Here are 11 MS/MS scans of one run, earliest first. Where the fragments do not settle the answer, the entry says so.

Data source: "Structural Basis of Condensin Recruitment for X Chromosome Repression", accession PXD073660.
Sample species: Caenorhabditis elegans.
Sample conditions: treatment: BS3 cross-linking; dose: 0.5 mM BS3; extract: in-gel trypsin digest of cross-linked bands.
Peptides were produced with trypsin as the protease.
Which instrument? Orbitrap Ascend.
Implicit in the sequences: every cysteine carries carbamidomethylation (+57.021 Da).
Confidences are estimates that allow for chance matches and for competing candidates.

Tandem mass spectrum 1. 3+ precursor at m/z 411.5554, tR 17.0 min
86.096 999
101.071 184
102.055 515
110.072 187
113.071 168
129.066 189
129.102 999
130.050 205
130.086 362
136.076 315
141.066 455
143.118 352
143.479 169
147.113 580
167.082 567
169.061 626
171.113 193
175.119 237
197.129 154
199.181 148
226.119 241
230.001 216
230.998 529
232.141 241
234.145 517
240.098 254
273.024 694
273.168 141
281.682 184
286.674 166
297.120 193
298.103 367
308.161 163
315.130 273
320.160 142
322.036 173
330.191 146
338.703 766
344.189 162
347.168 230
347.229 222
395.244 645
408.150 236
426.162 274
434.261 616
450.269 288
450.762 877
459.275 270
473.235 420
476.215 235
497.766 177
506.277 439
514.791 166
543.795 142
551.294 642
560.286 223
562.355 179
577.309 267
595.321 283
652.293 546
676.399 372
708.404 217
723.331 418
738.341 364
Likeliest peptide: EGEQINKSLSK
Confidence: 99%
Cleavages seen: 8 of 10
Explained peaks: 86.096: imm. L/I, 101.071: imm. Q, 102.055: a(1), 129.102: y(1)-H2O, 130.086: y(1)-NH3, 147.113: y(1), 169.061: b(2)-H2O, 234.145: y(2), 273.168: y(5)-NH3^2, 281.682: y(5)^2, 297.120: int GEQ-H2O, 298.103: b(3)-H2O, 315.130: int GEQ, 330.191: y(6)-NH3^2, 338.703: y(6)^2, 347.229: y(3), 395.244: y(7)^2, 426.162: b(4)-H2O, 434.261: y(4), 450.269: y(8)-H2O^2, 450.762: y(8)-NH3^2, 459.275: y(8)^2, 514.791: y(9)-H2O^2, 543.795: y(10)-NH3^2, 562.355: y(5), 676.399: y(6)

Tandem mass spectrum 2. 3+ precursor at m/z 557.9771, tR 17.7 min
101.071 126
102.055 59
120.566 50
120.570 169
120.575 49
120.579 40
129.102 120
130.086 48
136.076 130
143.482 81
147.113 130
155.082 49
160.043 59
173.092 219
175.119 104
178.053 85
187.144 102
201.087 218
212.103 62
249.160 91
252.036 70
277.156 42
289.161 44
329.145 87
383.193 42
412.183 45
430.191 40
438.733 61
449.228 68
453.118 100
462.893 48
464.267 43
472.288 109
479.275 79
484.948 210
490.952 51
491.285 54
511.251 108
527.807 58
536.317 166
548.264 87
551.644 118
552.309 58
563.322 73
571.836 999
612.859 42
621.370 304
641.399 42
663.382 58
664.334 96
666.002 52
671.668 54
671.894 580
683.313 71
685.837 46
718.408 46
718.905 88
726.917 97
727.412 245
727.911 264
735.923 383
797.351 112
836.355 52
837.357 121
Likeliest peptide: not identified

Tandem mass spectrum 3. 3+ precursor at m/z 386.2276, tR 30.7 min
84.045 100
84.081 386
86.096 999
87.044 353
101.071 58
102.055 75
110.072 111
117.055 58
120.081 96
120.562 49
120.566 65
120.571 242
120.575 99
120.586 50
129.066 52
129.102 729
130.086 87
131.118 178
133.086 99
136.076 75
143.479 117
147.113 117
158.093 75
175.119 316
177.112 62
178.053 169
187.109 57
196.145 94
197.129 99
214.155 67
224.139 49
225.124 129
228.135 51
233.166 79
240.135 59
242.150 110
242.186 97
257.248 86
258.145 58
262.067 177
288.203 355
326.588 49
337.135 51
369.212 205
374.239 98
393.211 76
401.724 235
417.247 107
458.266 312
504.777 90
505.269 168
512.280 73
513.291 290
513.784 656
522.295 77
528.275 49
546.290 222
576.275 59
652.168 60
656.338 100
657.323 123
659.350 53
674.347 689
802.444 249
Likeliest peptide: LQLKQEEIR
Confidence: 99%
Cleavages seen: 8 of 8
Explained peaks: 84.045: imm. E-H2O, 84.081: imm. K-NH3, 86.096: imm. L/I, 101.071: imm. Q, 102.055: imm. E, 158.093: y(1)-NH3, 175.119: y(1), 214.155: a(2), 224.139: b(2)-H2O, 225.124: b(2)-NH3, 233.166: b(4)-H2O^2, 242.150: b(2), 242.186: int LK, 288.203: y(2), 393.211: y(6)-NH3^2, 401.724: y(6)^2, 417.247: y(3), 458.266: y(7)^2, 513.291: y(8)-H2O^2, 513.784: y(8)-NH3^2, 522.295: y(8)^2, 528.275: y(4)-H2O, 546.290: y(4), 656.338: y(5)-H2O, 657.323: y(5)-NH3, 674.347: y(5), 802.444: y(6)

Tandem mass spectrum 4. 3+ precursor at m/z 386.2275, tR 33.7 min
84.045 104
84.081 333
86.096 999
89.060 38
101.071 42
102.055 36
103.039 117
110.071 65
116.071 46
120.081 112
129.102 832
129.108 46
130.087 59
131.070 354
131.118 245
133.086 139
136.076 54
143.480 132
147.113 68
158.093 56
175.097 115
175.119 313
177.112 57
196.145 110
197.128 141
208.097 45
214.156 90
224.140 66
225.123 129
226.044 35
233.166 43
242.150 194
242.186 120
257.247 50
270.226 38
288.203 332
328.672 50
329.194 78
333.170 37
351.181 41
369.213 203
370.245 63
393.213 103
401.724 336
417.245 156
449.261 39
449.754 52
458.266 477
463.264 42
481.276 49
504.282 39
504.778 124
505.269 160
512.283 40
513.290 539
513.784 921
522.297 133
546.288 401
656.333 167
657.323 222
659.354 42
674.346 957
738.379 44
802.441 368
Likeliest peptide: LQLKQEEIR
Confidence: 99%
Cleavages seen: 8 of 8
Explained peaks: 84.045: imm. E-H2O, 84.081: imm. K-NH3, 86.096: imm. L/I, 101.071: imm. Q, 102.055: imm. E, 158.093: y(1)-NH3, 175.119: y(1), 214.156: a(2), 224.140: b(2)-H2O, 225.123: b(2)-NH3, 233.166: b(4)-H2O^2, 242.150: b(2), 242.186: int LK, 288.203: y(2), 328.672: y(5)-H2O^2, 370.245: int QLK, 393.213: y(6)-NH3^2, 401.724: y(6)^2, 417.245: y(3), 449.261: y(7)-H2O^2, 449.754: y(7)-NH3^2, 458.266: y(7)^2, 513.290: y(8)-H2O^2, 513.784: y(8)-NH3^2, 522.297: y(8)^2, 546.288: y(4), 656.333: y(5)-H2O, 657.323: y(5)-NH3, 674.346: y(5), 802.441: y(6)

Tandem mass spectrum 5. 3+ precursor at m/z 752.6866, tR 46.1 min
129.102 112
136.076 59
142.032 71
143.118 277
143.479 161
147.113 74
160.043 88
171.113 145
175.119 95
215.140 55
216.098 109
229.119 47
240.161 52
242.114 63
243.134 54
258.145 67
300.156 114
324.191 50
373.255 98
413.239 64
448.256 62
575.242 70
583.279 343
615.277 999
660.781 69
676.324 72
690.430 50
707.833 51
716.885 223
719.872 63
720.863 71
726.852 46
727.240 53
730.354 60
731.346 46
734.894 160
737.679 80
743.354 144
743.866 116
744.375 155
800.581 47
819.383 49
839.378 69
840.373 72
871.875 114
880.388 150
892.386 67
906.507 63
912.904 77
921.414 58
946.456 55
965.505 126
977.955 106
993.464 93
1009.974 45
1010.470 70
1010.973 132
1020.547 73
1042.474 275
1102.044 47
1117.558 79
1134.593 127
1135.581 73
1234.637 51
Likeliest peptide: unidentified

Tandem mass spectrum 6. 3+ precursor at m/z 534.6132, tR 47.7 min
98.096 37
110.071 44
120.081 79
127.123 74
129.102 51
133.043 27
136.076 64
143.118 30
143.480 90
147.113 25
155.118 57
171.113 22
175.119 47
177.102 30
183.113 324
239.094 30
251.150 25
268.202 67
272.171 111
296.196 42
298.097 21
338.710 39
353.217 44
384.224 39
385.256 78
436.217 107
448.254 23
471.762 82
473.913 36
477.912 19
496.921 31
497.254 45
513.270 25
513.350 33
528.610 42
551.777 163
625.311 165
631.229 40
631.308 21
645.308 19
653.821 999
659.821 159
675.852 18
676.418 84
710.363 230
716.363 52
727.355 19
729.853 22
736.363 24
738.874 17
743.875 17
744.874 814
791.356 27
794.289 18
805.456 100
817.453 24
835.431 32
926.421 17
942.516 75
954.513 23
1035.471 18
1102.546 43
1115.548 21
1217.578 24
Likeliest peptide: unknown

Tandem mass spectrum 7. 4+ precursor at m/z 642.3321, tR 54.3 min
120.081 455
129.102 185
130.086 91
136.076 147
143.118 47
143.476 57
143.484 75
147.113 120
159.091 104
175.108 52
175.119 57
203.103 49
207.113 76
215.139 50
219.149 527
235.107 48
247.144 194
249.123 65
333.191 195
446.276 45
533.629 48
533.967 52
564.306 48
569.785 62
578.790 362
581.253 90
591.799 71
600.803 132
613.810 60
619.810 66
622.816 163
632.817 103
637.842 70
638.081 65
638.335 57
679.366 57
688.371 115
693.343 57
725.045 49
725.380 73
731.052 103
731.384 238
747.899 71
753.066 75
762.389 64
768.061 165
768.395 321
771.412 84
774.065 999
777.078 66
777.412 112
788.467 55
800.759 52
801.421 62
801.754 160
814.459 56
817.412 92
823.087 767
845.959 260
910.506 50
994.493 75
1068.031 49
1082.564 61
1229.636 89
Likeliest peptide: VFEENEKPVHKFFM[Oxidation]TQIIWK
Confidence: 99%
Cleavages seen: 12 of 19
Explained peaks: 120.081: imm. F, 129.102: y(1)-H2O, 130.086: y(1)-NH3, 147.113: y(1), 159.091: imm. W, 219.149: a(2), 247.144: b(2), 333.191: y(2), 446.276: y(3), 564.306: y(13)^3, 638.081: prec-NH3^4, 638.335: prec-NH3^4+i, 679.366: y(10)^2, 731.052: y(17)^3, 731.384: y(17)^3+i, 747.899: y(11)^2, 774.065: y(18)^3, 788.467: y(6), 823.087: y(19)^3, 845.959: y(13)^2, 1082.564: y(8), 1229.636: y(9)

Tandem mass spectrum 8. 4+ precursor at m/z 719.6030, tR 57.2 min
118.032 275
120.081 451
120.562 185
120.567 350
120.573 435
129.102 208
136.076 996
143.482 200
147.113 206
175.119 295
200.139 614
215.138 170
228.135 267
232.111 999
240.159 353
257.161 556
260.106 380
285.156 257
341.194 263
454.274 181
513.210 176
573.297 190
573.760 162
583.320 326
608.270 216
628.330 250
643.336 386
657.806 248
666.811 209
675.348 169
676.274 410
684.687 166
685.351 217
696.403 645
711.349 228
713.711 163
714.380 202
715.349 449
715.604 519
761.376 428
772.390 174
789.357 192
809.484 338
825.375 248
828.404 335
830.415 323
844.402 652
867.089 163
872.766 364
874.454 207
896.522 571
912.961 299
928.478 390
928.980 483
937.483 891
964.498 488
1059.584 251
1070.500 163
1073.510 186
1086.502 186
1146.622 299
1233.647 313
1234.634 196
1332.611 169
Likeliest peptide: CVQCSIRNQSVYFSSYSLLELHGK
Confidence: 99%
Cleavages seen: 13 of 23
Explained peaks: 120.081: imm. F, 129.102: y(1)-H2O, 136.076: imm. Y, 147.113: y(1), 232.111: a(2), 260.106: b(2), 341.194: y(3), 454.274: y(4), 573.760: b(9)^2, 583.320: y(5), 608.270: b(10)-H2O^2, 657.806: b(11)-H2O^2, 666.811: b(11)^2, 696.403: y(6), 715.349: prec-NH3^4, 715.604: prec-NH3^4+i, 772.390: y(13)^2, 809.484: y(7), 872.766: y(22)^3, 896.522: y(8), 1059.584: y(9), 1146.622: y(10), 1233.647: y(11), 1332.611: b(11)

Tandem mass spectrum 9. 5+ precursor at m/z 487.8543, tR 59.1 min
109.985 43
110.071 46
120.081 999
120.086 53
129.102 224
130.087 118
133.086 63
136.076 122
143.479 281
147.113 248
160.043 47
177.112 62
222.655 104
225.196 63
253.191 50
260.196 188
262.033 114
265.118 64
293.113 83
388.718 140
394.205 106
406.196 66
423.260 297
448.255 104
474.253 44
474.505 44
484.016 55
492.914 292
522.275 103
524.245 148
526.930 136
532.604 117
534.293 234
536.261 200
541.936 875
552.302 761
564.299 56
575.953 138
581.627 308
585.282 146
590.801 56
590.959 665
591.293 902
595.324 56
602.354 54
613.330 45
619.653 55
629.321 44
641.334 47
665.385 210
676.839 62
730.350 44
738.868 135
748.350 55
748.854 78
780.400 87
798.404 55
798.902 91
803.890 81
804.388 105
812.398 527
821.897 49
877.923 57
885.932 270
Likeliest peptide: KDVKPM[Oxidation]SQQFRDFFIEYLK
Confidence: 90%
Cleavages seen: 7 of 18
Explained peaks: 120.081: imm. F, 129.102: y(1)-H2O, 130.087: y(1)-NH3, 136.076: imm. Y, 147.113: y(1), 260.196: y(2), 265.118: int EY-CO, 293.113: int EY, 406.196: int IEY, 423.260: y(3), 492.914: b(12)^3, 534.293: y(4)-H2O, 541.936: b(13)^3, 552.302: y(4), 590.959: b(14)^3, 591.293: b(14)^3+i, 665.385: y(5), 730.350: b(12)-NH3^2, 738.868: b(12)^2, 803.890: b(13)-NH3^2, 804.388: b(13)-NH3^2+i, 812.398: b(13)^2, 885.932: b(14)^2

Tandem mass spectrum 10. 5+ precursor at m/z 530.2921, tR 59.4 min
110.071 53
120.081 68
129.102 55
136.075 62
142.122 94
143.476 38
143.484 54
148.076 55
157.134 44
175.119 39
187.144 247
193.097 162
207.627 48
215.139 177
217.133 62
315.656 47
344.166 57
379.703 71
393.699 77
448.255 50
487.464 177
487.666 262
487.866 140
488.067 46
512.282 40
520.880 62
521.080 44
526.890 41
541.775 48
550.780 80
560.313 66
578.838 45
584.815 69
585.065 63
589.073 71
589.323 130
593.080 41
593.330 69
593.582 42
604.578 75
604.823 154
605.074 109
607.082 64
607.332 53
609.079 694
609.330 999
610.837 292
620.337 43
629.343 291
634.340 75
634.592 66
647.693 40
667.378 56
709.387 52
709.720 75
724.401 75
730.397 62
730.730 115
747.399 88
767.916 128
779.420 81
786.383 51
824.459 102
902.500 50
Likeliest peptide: ITPFTFHGVISNITEM[Oxidation]KEKIIGR
Confidence: 99%
Cleavages seen: 12 of 22
Explained peaks: 110.071: imm. H, 120.081: imm. F, 175.119: y(1), 187.144: a(2), 215.139: b(2), 487.464: y(21)^5, 487.666: y(21)^5+i, 487.866: y(21)^5+2i, 488.067: y(21)^5+3i, 512.282: y(13)^3, 526.890: prec-NH3^5, 560.313: b(5), 578.838: y(10)-CH4SO^2, 610.837: y(10)^2, 647.693: y(17)^3, 667.378: y(11)^2, 724.401: y(12)^2, 730.397: y(19)^3, 730.730: y(19)^3+i, 767.916: y(13)^2, 779.420: y(20)^3, 824.459: y(14)^2, 902.500: y(16)^2

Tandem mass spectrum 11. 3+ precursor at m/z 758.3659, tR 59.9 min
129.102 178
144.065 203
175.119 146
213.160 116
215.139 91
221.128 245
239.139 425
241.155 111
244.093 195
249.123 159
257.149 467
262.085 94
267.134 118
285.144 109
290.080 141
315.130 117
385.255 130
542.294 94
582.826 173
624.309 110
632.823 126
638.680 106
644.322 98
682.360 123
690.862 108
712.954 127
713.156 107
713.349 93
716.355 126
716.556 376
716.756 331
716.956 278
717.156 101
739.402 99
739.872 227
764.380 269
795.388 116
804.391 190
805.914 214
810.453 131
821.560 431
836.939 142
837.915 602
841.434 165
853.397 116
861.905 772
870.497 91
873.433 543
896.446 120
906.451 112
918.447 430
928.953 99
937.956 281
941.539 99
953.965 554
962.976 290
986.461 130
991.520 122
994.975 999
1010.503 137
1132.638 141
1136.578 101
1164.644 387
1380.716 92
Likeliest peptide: not identified